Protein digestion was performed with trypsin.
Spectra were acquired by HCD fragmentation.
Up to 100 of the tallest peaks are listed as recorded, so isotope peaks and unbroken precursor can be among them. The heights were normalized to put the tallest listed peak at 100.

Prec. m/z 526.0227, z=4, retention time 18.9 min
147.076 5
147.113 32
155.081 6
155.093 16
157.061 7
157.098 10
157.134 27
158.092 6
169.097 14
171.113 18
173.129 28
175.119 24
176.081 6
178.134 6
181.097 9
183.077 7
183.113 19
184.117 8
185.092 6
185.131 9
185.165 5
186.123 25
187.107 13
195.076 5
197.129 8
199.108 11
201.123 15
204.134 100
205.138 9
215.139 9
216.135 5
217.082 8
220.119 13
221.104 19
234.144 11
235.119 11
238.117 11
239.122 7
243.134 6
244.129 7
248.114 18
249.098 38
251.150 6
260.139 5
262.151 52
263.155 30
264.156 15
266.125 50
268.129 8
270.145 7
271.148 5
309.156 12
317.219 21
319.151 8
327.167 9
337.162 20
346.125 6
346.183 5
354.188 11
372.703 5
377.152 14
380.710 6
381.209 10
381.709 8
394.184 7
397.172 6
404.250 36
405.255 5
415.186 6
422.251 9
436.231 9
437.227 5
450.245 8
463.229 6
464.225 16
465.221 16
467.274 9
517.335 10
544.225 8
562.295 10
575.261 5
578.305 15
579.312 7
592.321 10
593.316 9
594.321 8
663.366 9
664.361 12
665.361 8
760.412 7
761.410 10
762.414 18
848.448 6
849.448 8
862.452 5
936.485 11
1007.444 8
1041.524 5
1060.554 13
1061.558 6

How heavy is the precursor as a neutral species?
2100.062 Da, calculated as (m/z − 1.00728) × 4.

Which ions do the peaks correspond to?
{"147.113": "y1+ +K", "204.134": "y2+ +G", "317.219": "y3+ +I", "404.250": "y4+ +S", "517.335": "y5+ +L", "862.452": "y8+ +SEE", "1060.554": "y10+ +PT", "185.131": "b2+ +LA", "450.245": "b4+ +QH", "578.305": "b5+ +Q", "1041.524": "b9+", "186.123": "y2-H2O+", "187.107": "y2-NH3+", "157.134": "a2+", "422.251": "a4+", "309.156": "internal QPT-H2O", "327.167": "internal QPT", "337.162": "internal AQH", "346.125": "internal SEE", "394.184": "internal QHQ", "415.186": "internal PTSE", "464.225": "internal HQPT", "465.221": "internal AQHQ", "544.225": "internal PTSEE", "205.138": "y2+ 13C", "405.255": "y4+ 13C", "579.312": "b5+ 13C", "1061.558": "y10+ 13C"}

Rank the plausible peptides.
#1 LAQHQPTQHPTSEELSIGK (almost certain)